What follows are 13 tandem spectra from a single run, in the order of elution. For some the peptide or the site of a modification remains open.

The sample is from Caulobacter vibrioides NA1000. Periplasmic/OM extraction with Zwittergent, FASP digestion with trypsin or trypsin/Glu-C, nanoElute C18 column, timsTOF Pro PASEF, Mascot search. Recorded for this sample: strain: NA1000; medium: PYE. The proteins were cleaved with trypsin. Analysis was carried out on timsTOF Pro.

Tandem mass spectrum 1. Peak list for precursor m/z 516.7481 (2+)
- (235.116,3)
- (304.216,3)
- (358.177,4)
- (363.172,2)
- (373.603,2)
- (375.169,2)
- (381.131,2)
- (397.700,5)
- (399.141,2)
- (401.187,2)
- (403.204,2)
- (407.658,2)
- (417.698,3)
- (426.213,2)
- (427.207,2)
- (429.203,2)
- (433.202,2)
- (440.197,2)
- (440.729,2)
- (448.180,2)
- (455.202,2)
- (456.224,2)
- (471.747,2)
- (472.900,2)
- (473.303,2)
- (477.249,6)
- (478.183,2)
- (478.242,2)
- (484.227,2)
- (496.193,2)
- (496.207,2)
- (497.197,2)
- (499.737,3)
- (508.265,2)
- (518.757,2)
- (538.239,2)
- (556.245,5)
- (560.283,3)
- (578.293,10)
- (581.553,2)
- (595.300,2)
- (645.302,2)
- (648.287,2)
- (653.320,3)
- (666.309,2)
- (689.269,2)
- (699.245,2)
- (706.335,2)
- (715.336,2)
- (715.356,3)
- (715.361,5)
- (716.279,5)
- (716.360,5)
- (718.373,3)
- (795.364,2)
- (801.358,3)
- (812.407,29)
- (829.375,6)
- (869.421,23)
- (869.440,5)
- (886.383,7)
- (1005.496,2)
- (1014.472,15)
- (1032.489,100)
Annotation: y4 = 477.25, y5 = 578.29, y6 = 715.36, y6++ = 358.18, y7 = 812.41, y8 = 869.42, b4 = 455.20, b5 = 556.25, b6 = 716.28, b7 = 829.38, b8 = 886.38, y5-H2O = 560.28, y7-H2O++ = 397.70, y8-H2O++ = 426.21, b5-H2O = 538.24, a4 = 427.21, precursor = 1032.49, int. TC[+57.0215]I = 375.17, int. HTC[+57.0215]-H2O = 381.13, int. HTC[+57.0215] = 399.14, int. PHTC[+57.0215] = 496.19
Possible sequences:
* YGPHTC[+57.0215]IGK [almost certain, 99%]

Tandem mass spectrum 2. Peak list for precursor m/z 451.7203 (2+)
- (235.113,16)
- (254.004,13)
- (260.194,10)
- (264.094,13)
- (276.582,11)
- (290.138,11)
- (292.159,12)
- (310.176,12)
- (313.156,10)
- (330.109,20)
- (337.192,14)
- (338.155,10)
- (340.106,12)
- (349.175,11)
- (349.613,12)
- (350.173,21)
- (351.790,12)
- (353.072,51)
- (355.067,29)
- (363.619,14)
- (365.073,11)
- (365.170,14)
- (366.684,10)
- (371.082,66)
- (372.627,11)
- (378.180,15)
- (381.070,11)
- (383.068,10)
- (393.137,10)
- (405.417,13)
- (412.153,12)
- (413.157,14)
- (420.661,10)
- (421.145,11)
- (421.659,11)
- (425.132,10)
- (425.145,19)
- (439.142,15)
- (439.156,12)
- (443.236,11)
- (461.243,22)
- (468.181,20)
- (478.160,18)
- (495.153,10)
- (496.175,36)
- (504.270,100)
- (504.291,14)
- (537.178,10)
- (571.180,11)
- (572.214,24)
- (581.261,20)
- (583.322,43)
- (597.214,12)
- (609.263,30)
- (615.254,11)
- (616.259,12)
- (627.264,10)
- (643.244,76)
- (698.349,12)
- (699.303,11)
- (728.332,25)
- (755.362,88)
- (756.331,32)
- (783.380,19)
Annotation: y2 = 260.19, y5 = 583.32, y5++ = 292.16, y6 = 698.35, y7 = 755.36, y7++ = 378.18, b5 = 572.21, b6 = 643.24, b7 = 756.33, a7 = 728.33, int. DHDA = 439.16
Possible sequences:
* FGDHDAIK [almost certain, 98%]

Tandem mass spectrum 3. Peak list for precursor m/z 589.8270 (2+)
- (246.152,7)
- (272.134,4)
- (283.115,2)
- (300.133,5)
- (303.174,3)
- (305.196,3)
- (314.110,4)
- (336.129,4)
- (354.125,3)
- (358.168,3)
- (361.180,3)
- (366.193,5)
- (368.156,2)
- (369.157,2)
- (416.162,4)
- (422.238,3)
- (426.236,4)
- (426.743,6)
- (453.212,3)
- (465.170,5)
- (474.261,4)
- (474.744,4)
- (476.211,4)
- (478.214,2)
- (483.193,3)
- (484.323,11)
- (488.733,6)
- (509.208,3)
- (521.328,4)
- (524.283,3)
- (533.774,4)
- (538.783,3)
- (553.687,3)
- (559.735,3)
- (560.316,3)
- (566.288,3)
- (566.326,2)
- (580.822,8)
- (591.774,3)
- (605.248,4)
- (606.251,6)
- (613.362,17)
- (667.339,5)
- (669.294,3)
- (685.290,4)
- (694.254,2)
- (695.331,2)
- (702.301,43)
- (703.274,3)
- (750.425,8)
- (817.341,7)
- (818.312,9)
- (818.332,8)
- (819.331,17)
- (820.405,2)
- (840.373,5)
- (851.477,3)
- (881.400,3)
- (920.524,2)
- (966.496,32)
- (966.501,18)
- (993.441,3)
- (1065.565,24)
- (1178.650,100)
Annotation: y4 = 484.32, y5 = 613.36, y6 = 750.43, y7 = 851.48, y7++ = 426.24, y8 = 966.50, y9 = 1065.57, b5 = 566.29, b6 = 695.33, y8-H2O++ = 474.74, y9-H2O++ = 524.28, a6 = 667.34, precursor-H2O++ = 580.82, precursor = 1178.65, int. THE = 368.16
Possible sequences:
* IVDTHEPIVR [almost certain, 99%]

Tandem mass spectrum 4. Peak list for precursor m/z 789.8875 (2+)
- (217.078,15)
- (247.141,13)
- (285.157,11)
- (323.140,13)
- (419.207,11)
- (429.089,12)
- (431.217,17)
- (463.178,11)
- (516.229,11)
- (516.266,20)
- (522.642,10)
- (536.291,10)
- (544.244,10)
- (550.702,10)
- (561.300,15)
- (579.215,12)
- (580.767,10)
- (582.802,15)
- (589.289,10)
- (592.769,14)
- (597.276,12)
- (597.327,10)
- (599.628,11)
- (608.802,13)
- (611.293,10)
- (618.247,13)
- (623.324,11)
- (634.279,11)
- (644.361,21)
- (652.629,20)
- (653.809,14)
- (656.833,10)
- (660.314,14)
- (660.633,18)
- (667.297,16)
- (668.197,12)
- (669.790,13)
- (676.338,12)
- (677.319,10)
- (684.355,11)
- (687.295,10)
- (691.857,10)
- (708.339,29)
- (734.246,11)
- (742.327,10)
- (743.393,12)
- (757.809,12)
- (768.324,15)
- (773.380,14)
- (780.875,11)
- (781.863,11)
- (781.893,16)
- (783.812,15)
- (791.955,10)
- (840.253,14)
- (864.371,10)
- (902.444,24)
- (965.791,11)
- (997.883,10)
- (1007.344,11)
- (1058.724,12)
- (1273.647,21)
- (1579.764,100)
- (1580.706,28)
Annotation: y4 = 419.21, y5 = 516.27, y6 = 644.36, y8 = 902.44, b7 = 677.32, b12 = 1273.65, precursor-H2O++ = 780.88
Possible sequences:
* YSAANGIEEKPISAE [more likely than not, 80%]

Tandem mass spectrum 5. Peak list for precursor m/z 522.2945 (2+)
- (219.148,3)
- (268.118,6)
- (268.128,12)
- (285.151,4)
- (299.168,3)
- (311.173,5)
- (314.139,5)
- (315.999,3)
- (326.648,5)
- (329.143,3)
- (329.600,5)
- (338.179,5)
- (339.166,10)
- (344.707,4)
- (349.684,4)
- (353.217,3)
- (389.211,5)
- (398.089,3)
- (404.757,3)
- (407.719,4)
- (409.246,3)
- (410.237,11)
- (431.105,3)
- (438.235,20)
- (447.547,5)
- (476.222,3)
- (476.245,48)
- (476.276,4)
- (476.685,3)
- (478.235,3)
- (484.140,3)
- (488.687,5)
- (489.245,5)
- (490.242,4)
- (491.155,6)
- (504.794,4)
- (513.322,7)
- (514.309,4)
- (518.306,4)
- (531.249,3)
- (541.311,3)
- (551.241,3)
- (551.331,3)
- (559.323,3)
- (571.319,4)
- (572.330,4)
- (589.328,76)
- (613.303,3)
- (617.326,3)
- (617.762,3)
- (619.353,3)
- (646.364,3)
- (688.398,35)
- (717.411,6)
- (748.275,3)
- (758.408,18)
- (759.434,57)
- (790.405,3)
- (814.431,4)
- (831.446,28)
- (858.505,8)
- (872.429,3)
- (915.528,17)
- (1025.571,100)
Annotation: y3 = 389.21, y4 = 476.25, y5 = 589.33, y6 = 688.40, y6++ = 344.71, y7 = 759.43, y8 = 858.51, y9 = 915.53, b3 = 285.15, y5-H2O = 571.32, b3-NH3 = 268.13, b4-H2O = 338.18, b4-NH3 = 339.17, b5-NH3 = 438.24
Possible sequences:
* QGVAVISVDR [almost certain, 99%]

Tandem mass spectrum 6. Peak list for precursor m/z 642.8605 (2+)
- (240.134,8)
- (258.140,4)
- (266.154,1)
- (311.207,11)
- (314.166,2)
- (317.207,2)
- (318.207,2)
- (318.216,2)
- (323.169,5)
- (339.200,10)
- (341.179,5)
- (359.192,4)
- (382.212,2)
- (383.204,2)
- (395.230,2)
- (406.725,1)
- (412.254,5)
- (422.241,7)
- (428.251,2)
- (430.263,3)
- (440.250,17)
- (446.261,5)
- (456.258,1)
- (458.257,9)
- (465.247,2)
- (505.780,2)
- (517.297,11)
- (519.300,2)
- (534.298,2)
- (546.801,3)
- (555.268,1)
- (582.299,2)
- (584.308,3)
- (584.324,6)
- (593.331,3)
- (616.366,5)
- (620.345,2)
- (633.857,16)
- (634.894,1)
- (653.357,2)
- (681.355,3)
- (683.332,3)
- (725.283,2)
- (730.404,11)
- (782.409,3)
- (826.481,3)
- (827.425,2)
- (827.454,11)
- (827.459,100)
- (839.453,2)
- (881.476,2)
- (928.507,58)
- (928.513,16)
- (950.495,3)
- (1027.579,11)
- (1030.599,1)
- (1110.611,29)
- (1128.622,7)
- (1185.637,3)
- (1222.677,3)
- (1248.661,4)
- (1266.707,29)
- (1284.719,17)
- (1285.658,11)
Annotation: y4 = 446.26, y5 = 517.30, y6 = 616.37, y7 = 730.40, y8 = 827.46, y9 = 928.51, y10 = 1027.58, y11 = 1128.62, y12 = 1185.64, y12++ = 593.33, b3 = 258.14, b5 = 458.26, b9 = 839.45, y4-H2O = 428.25, y10-NH3++ = 505.78, y11-H2O = 1110.61, y12-H2O++ = 584.32, b3-H2O = 240.13, b4-H2O = 339.20, b5-H2O = 440.25, b10-H2O = 950.50, a5 = 430.26, precursor-H2O++ = 633.86, precursor = 1284.72, int. GTVT = 359.19
Possible sequences:
* VGTVTPNVAQ[+0.9840]AVK [highly likely, 90%]

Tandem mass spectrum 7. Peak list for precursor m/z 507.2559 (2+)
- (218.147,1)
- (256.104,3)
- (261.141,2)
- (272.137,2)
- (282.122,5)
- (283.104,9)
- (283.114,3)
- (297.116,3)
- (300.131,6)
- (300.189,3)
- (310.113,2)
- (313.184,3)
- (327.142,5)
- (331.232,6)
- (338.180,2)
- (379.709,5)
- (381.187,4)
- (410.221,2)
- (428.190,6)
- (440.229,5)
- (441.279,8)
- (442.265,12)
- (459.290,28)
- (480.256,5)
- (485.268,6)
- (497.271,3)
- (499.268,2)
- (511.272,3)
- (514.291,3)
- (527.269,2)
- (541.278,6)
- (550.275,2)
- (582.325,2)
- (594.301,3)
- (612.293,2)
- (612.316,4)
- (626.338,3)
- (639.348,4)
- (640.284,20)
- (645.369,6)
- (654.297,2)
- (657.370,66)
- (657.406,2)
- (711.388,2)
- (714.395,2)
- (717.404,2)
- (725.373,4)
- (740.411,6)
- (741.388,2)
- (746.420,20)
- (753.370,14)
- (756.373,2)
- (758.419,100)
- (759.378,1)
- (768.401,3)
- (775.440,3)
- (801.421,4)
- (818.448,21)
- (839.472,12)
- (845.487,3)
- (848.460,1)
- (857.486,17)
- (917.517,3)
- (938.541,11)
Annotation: no ion series assigned
Possible sequences: none found

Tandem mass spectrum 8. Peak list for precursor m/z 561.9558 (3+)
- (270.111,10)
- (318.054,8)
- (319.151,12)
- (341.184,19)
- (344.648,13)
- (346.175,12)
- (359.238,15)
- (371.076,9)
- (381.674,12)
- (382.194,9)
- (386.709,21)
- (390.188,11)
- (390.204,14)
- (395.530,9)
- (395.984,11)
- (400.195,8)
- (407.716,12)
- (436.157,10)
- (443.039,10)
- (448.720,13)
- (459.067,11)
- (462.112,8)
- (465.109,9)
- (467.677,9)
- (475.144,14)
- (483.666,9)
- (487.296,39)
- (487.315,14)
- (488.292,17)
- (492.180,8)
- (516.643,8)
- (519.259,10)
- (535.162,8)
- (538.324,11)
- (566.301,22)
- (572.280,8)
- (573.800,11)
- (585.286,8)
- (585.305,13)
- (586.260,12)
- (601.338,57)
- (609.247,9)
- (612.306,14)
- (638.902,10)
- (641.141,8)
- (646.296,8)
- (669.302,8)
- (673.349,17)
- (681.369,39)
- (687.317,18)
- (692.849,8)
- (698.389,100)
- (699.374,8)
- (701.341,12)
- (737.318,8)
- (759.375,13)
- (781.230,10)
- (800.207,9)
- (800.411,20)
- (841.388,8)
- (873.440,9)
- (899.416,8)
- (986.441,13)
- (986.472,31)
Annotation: y3 = 359.24, y5 = 487.30, y6 = 601.34, y7 = 698.39, y11++ = 573.80, y13++ = 692.85, b5 = 701.34, b6 = 800.41, b8 = 986.47, y7-NH3 = 681.37, y7-NH3++ = 341.18, int. HYV = 400.20
Possible sequences:
* LWTHYVADPNGALAR [almost certain, 99%]

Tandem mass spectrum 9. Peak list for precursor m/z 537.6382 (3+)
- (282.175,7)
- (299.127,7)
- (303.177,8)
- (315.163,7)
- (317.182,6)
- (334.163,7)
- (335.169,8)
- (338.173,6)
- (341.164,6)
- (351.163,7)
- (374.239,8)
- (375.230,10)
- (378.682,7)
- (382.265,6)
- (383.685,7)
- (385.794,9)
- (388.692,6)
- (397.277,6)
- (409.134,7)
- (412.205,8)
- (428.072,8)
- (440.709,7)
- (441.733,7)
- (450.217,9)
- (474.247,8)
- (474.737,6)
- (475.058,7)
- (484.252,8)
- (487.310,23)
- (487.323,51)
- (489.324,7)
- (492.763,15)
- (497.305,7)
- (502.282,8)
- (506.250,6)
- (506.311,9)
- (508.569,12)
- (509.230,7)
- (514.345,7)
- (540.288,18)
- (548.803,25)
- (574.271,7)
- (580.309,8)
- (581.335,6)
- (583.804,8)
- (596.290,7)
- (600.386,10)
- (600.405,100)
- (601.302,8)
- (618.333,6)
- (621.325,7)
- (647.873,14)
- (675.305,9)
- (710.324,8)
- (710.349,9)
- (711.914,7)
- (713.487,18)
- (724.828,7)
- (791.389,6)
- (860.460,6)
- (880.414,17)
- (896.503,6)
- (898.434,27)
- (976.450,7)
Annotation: y4 = 374.24, y5 = 487.32, y6 = 600.41, y7 = 713.49, y10++ = 506.31, y13++ = 647.87, y14++ = 711.91, b3 = 317.18, b9 = 898.43, b10++ = 506.25, y10-H2O++ = 497.31, b8-H2O++ = 383.69, b9-H2O = 880.41, b9-H2O++ = 440.71, int. SNI = 315.16, int. ILAV = 397.28
Possible sequences:
* TSKPEGPSNIILAVGK [highly likely, 90%]

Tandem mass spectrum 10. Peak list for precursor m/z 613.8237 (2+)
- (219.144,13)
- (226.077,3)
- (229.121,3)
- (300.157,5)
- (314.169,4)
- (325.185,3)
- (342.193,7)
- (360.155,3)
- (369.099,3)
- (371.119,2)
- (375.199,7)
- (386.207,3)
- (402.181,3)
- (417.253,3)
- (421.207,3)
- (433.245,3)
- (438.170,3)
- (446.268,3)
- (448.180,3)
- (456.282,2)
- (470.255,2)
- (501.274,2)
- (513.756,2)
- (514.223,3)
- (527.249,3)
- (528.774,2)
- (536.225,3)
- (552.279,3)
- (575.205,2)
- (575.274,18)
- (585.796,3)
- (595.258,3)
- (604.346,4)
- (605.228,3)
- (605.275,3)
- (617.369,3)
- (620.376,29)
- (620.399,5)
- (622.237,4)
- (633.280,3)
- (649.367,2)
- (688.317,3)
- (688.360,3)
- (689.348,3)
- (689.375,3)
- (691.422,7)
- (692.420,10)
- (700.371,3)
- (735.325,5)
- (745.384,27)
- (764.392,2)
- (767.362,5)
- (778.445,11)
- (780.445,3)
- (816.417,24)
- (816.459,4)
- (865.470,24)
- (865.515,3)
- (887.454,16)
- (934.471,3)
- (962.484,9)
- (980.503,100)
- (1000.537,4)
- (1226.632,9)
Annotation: y6 = 620.38, y7 = 691.42, y8 = 778.45, y9 = 865.47, y9++ = 433.25, y10 = 980.50, b5 = 536.23, y10-H2O = 962.48, int. FGLV = 417.25
Possible sequences:
* FVDSSAGFGLVK [highly likely, 85%]

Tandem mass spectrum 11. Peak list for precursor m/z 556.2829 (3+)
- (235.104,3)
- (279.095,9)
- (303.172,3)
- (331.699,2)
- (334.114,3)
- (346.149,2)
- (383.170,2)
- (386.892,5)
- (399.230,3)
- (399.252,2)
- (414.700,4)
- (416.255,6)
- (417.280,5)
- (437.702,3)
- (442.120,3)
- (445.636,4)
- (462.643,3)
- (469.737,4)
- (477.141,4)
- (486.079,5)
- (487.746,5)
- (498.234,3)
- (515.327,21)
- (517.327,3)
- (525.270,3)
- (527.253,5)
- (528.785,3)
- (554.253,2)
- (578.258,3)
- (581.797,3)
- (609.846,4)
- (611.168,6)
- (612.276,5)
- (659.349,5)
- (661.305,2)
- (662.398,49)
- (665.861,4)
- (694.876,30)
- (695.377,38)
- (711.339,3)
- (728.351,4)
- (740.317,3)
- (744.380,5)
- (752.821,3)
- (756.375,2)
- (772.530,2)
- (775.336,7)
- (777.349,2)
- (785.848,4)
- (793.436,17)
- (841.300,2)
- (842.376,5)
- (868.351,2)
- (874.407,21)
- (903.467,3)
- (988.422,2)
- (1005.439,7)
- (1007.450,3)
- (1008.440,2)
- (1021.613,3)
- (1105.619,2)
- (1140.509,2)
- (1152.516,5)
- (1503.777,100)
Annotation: y2 = 303.17, y3 = 416.26, y4 = 515.33, y5 = 662.40, y5++ = 331.70, y6 = 793.44, y11++ = 659.35, y12++ = 694.88, y13 = 1503.78, b2 = 279.10, b7 = 775.34, b8 = 874.41, b8++ = 437.70, b9 = 1005.44, b10 = 1152.52, y3-NH3 = 399.23, b9-NH3 = 988.42, y12++ isotope = 695.38
Possible sequences:
* YDAGRPDVMFVIQR [almost certain, 99%]

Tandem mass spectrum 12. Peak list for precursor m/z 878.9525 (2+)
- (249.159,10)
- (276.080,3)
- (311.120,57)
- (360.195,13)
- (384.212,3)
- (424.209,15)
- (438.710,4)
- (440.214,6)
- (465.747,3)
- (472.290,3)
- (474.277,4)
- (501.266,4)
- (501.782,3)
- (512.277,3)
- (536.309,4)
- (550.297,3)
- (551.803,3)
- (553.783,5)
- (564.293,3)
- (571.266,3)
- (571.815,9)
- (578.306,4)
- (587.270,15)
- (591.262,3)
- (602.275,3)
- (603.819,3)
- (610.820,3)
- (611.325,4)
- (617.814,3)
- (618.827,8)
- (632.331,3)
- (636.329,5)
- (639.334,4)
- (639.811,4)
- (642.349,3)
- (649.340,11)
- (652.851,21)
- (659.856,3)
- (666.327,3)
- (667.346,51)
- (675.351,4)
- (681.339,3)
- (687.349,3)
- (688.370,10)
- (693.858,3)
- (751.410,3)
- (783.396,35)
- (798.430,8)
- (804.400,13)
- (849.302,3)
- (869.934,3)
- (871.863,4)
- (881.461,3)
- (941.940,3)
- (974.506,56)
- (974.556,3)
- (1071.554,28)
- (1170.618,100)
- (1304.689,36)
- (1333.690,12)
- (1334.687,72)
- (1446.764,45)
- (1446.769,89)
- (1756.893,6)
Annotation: y2 = 311.12, y3 = 424.21, y4 = 587.27, y6 = 783.40, b6 = 512.28, b7 = 649.34, b10 = 974.51, b11 = 1071.55, b12 = 1170.62, b13 = 1333.69, b13++ = 667.35, b14 = 1446.77, precursor-H2O++ = 869.93, precursor = 1756.89, int. YIY = 440.21
Possible sequences:
* AAVQAAHPEVPVYIYE [more likely than not, 80%]

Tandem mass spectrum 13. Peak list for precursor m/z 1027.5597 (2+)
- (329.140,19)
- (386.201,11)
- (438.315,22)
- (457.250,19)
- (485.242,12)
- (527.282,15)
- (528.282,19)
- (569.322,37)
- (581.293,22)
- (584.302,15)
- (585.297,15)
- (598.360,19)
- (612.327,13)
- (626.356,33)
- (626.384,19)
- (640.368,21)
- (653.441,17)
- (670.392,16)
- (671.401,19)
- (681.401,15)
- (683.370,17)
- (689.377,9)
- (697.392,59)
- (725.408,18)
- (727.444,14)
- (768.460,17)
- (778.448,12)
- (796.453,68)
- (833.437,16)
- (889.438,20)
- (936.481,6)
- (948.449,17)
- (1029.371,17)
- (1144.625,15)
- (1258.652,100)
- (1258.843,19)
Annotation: y8 = 833.44, y13 = 1258.65, b6 = 569.32, b7 = 640.37, b8 = 697.39, b9 = 796.45, b9-H2O = 778.45, a9 = 768.46
Possible sequences:
* AVIVADAGVPGAVTIATNMAGR [about even, 60%]